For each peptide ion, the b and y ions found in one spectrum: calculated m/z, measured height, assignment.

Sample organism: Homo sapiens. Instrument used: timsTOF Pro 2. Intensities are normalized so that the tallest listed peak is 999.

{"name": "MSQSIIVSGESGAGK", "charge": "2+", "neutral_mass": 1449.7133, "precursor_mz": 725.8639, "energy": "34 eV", "ms2": [[332.193, 364, "y4"], [347.138, 123, "b3"], [419.225, 372, "y5"], [434.170, 355, "b4"], [547.254, 259, "b5"], [548.267, 237, "y6"], [605.289, 460, "y7"], [660.339, 307, "b6"], [692.321, 653, "y8"], [759.407, 215, "b7"], [791.389, 999, "y9"], [846.439, 180, "b8"], [904.473, 697, "y10"], [1017.557, 105, "y11"], [1104.589, 241, "y12"], [1232.648, 44, "y13"], [1304.615, 166, "b14"], [1319.680, 202, "y14"]]}

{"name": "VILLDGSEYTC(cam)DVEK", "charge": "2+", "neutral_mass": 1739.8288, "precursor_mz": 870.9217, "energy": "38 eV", "ms2": [[213.160, 999, "b2"], [276.155, 202, "y2"], [326.244, 829, "b3"], [439.328, 213, "b4"], [490.251, 292, "y4"], [554.355, 399, "b5"], [611.376, 313, "b6"], [650.281, 457, "y5"], [698.408, 351, "b7"], [751.329, 452, "y6"], [827.451, 414, "b8"], [914.392, 255, "y7"], [990.514, 276, "b9"], [1043.435, 404, "y8"], [1091.562, 266, "b10"], [1130.467, 234, "y9"], [1187.489, 223, "y10"], [1251.593, 53, "b11"], [1302.515, 404, "y11"], [1366.620, 287, "b12"], [1415.599, 271, "y12"], [1465.688, 213, "b13"], [1528.684, 229, "y13"]]}

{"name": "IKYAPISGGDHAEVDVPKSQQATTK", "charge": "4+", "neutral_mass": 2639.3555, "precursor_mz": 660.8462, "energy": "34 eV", "ms2": [[242.186, 572, "b2"], [349.208, 872, "y3"], [387.231, 509, "b7++"], [405.250, 881, "b3"], [420.245, 236, "y4"], [476.287, 463, "b4"], [494.775, 436, "y9++"], [548.304, 245, "y5"], [601.822, 490, "y11++"], [651.357, 699, "y12++"], [676.362, 427, "y6"], [715.878, 790, "y13++"], [763.394, 527, "y7"], [777.383, 500, "b15++"], [891.489, 999, "y8"], [905.950, 536, "y17++"], [934.461, 781, "y18++"], [977.977, 718, "y19++"], [988.542, 736, "y9"], [1002.525, 191, "b10"], [1034.519, 536, "y20++"], [1083.045, 281, "y21++"], [1087.611, 91, "y10"], [1139.584, 227, "b11"], [1202.638, 218, "y11"]]}

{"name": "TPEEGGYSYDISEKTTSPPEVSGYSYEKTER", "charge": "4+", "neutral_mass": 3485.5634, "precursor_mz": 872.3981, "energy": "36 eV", "ms2": [[456.725, 303, "y7++"], [457.193, 323, "b4"], [514.214, 119, "b5"], [533.304, 114, "y4"], [566.767, 398, "y9++"], [571.236, 383, "b6"], [610.283, 348, "y10++"], [659.817, 283, "y11++"], [662.347, 239, "y5"], [734.299, 214, "b7"], [821.331, 268, "b8"], [821.391, 999, "y14++"], [825.410, 219, "y6"], [864.907, 139, "y15++"], [912.442, 239, "y7"], [915.431, 214, "y16++"], [1030.003, 273, "y18++"], [1084.979, 378, "b20++"], [1099.422, 99, "b10"], [1132.527, 442, "y9"], [1178.029, 124, "b22++"], [1194.582, 313, "y21++"], [1219.559, 119, "y10"], [1318.627, 149, "y11"], [1447.670, 104, "y12"]]}

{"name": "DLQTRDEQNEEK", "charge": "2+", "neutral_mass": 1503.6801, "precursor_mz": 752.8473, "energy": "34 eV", "ms2": [[458.225, 749, "b4"], [776.342, 999, "y6"], [891.369, 899, "y7"], [986.454, 383, "b8"], [1100.497, 366, "b9"], [1148.518, 899, "y9"], [1229.539, 383, "b10"]]}

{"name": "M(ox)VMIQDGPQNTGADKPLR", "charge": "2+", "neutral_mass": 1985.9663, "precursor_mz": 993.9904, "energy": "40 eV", "ms2": [[378.152, 999, "b3"], [628.378, 688, "y5"], [734.321, 901, "b6"], [756.436, 917, "y7"], [1253.660, 819, "y12"]]}

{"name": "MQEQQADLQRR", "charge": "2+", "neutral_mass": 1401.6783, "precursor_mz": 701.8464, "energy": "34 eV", "ms2": [[389.149, 463, "b3"], [459.279, 453, "y3"], [517.208, 443, "b4"], [572.363, 124, "y4"], [645.266, 525, "b5"], [687.390, 237, "y5"], [716.303, 515, "b6"], [758.427, 391, "y6"], [831.330, 999, "b7"], [1072.473, 288, "b9"], [1143.587, 288, "y9"], [1228.574, 577, "b10"]]}

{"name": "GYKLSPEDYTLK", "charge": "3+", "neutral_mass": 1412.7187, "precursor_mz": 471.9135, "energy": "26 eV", "ms2": [[175.097, 304, "b3++"], [260.197, 684, "y2"], [275.155, 793, "b5++"], [433.219, 576, "y7++"], [462.271, 554, "b4"], [524.308, 858, "y4"], [549.303, 619, "b5"], [577.772, 282, "b10++"], [597.324, 912, "y10++"], [634.314, 500, "b11++"], [639.335, 966, "y5"], [646.356, 586, "b6"], [678.856, 999, "y11++"], [768.377, 423, "y6"], [865.430, 119, "y7"], [952.462, 478, "y8"]]}

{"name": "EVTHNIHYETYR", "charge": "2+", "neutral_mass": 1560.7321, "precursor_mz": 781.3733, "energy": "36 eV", "ms2": [[439.230, 649, "y3"], [467.225, 623, "b4"], [568.273, 285, "y4"], [581.268, 753, "b5"], [694.352, 636, "b6"], [731.336, 753, "y5"], [831.411, 350, "b7"], [868.395, 818, "y6"], [981.479, 999, "y7"], [994.474, 363, "b8"], [1095.522, 493, "y8"], [1224.564, 506, "b10"], [1232.581, 363, "y9"]]}